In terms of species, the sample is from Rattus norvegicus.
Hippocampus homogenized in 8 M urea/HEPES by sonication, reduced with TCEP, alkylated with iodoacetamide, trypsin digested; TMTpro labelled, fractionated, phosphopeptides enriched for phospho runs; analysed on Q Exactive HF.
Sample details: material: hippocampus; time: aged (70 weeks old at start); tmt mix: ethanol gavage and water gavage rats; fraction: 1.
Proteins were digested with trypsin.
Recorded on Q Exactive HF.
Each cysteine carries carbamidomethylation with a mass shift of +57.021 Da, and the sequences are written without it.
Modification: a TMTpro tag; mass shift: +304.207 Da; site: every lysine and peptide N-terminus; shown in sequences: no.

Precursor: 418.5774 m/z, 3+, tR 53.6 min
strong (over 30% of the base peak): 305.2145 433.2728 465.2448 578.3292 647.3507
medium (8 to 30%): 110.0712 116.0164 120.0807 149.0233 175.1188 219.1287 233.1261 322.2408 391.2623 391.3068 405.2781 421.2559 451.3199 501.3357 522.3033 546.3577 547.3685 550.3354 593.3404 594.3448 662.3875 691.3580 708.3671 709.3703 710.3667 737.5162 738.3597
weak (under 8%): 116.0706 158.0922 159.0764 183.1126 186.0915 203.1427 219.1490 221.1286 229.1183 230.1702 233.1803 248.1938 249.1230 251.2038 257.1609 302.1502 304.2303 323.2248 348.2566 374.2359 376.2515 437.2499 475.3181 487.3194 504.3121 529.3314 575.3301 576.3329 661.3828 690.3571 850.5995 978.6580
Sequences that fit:
1) QIDATFVR | 99%
Elemental formula: C50[13C]7H93N13[15N]2O16; Calculated monoisotopic mass: 1252.7100 Da; Bonds covered: 6 of 7; Precursor neutral mass: 1252.710 Da; Residues the ladder does not order: F6-V7
Peak assignments:
mz,ion
433.2728,b1
305.2145,cleaved tag
120.0807,imm(F)
175.1188,y1
421.2559,y3
522.3033,y4
405.2781,a1
593.3404,y5
546.3577,b2
708.3671,y6
661.3828,b3
257.1609,y2-17
529.3314,b2-17
158.0922,y1-17
575.3301,y5-18
690.3571,y6-18